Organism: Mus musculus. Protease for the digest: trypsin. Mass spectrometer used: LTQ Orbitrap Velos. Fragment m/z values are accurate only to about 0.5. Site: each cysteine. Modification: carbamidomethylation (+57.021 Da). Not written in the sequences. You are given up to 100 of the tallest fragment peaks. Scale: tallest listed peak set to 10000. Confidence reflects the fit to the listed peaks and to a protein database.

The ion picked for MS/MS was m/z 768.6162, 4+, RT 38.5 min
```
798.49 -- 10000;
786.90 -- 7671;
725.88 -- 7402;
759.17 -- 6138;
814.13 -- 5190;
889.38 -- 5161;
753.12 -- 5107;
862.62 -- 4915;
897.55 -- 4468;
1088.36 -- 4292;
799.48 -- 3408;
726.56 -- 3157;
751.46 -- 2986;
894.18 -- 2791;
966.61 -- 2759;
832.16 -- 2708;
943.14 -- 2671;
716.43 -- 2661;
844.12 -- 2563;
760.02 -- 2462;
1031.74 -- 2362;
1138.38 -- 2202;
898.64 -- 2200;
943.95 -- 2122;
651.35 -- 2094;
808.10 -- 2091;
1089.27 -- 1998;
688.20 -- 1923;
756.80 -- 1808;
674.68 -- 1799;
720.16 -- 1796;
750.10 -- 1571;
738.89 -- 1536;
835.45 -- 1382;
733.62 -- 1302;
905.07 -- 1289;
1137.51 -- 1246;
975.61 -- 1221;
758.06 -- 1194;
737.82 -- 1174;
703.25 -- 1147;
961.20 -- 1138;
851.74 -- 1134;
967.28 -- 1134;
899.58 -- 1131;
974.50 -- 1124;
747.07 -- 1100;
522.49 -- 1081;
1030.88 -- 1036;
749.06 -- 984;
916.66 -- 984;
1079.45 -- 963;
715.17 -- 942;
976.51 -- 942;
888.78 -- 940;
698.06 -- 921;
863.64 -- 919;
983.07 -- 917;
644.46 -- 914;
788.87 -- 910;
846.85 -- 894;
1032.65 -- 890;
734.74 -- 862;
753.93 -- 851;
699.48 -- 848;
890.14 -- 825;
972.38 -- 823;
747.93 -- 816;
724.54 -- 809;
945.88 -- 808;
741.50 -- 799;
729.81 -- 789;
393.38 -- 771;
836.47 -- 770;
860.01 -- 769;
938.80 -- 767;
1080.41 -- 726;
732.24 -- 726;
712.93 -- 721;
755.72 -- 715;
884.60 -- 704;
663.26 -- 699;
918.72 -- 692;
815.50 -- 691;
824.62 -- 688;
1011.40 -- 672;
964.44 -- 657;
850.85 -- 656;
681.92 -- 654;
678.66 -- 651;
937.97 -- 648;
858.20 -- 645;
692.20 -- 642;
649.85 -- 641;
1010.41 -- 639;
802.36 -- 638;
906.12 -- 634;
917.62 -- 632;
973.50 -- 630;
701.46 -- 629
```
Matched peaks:
393.38: y3
522.49: y4
651.35: y5
725.88: b19 3+
738.89: b13 2+
759.17: b20 3+
798.49: y6
799.48: y6 isotope
897.55: y7
898.64: y7 isotope
964.44: b8
974.50: b17 2+
1031.74: b18 2+
1088.36: b19 2+
Rank 1: LM[+15.9949]HPQPEDPAKESVQDENLVFEEFAR
Est. probability: 0.98
Alternative assignments: none in contention
Molecular formula: C134H203N35O46S | Monoisotopic mass: 3070.4342 Da | Intensity explained: 28% | Cleavages seen: 9 of 25 | From protein: S-arrestin (Sag, P20443) | Protein's organism: Mus musculus | Stretches of unproven order: L1-D8, P9-S13, V14-E17, F24-R26